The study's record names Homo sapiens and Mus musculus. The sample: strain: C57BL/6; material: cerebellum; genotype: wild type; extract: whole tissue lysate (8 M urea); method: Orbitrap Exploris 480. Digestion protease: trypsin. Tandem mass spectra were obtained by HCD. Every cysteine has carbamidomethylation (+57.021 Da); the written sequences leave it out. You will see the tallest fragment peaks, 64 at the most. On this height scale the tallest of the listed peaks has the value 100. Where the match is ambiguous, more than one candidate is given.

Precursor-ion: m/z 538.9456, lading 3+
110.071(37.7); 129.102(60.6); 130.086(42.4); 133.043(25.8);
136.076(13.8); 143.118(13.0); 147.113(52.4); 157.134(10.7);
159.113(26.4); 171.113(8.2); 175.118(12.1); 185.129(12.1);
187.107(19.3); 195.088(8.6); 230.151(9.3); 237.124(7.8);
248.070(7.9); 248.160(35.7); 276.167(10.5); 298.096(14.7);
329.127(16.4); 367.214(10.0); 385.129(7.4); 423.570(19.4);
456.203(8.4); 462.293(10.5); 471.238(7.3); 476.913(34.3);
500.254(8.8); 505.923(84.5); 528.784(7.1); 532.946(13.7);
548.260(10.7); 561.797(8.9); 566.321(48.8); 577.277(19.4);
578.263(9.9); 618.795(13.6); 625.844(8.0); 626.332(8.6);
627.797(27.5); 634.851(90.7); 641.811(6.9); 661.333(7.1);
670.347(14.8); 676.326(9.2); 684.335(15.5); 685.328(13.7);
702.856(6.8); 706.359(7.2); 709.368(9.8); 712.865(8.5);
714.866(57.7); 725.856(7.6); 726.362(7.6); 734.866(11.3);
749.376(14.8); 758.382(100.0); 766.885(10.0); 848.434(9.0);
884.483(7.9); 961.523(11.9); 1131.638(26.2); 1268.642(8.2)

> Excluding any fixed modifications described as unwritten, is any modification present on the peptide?
No, there is none to report.

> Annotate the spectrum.
y1 +K at 147.113 | y2 +T at 248.160 | y4 +TL at 462.293 | y6++ +RD at 367.214 | y8 +LD at 961.523 | y10 +GL at 1131.638 | y10++ at 566.321 | y11++ +H at 634.851 | y11+++ at 423.570 | y12++ +C at 714.866 | y12+++ at 476.913 | y13++ +S at 758.382 | y13+++ at 505.923 | b2 +VS at 187.107 | b10++ at 577.277 | b11++ +T at 627.797 | b12++ +L at 684.335 | b13++ +T at 734.866 | y1-H2O at 129.102 | y1-NH3 at 130.086 | y2-H2O at 230.151 | y11-H2O++ at 625.844 | y11-NH3++ at 626.332 | y12-NH3++ at 706.359 | b3-H2O at 329.127 | b7-H2O at 749.376 | b11-H2O++ at 618.795 | b13-H2O++ at 725.856 | a2 at 159.113 | precursor-H2O+++ at 532.946 | internal GL-CO at 143.118 | internal GL at 171.113 | internal HG at 195.088 | internal SC at 248.070 | internal CH at 298.096 | internal SCH at 385.129 | imm(H) at 110.071 | imm(C(cam)) at 133.043 | b13-H2O++ isotope at 726.362

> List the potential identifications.
VSCHGLLDRDTLTK
Confidence: 0.99
Also possible: n/a